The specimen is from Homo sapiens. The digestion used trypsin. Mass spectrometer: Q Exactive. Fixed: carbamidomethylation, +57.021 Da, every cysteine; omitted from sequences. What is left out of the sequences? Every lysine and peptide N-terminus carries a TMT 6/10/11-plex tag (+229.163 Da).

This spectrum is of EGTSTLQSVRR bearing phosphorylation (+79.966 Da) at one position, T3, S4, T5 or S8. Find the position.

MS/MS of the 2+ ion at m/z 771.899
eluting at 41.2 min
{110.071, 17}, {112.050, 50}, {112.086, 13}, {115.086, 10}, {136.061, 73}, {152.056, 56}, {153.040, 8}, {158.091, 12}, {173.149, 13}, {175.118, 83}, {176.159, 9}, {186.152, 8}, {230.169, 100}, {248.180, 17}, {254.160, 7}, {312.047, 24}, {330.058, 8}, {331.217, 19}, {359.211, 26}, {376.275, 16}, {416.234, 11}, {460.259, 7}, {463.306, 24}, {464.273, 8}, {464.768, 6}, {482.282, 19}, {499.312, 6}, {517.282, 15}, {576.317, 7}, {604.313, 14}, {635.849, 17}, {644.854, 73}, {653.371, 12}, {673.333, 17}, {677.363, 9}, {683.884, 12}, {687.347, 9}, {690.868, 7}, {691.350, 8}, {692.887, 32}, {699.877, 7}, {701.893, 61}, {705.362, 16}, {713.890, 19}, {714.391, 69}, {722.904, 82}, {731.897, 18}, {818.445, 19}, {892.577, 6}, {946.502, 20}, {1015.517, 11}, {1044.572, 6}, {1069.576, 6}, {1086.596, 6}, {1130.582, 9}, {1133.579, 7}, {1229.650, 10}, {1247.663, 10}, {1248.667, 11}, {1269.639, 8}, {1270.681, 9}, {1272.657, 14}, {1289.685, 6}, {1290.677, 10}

Take b5 at 705.362, b6 at 818.445 and b7 at 946.502: this evidence fits S8 and not T5. A modification at S8 accounts for b5 at 705.362, b6 at 818.445 and b7 at 946.502, whereas one at S4 does not. The evidence from b5 at 705.362, b6 at 818.445 and b7 at 946.502 fits S8 and not T3. S8 bears the modification, and the peptide is EGTSTLQS(+79.97)VRR.

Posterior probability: 0.99
Peak labels: {"230.169": "whole tag", "175.118": "y1", "722.904": "parent-98^2+", "359.211": "b1", "946.502": "b7", "818.445": "b6", "331.217": "y2", "635.849": "b10-98^2+", "705.362": "b5", "517.282": "b3", "604.313": "b4", "112.086": "Imm-R-17", "158.091": "y1-17", "1015.517": "b8-98", "416.234": "b2", "677.363": "a5", "1270.681": "b10-98", "687.347": "b5-18", "576.317": "a4", "1086.596": "y10-98", "499.312": "y4-98", "464.768": "y8-98^2+"}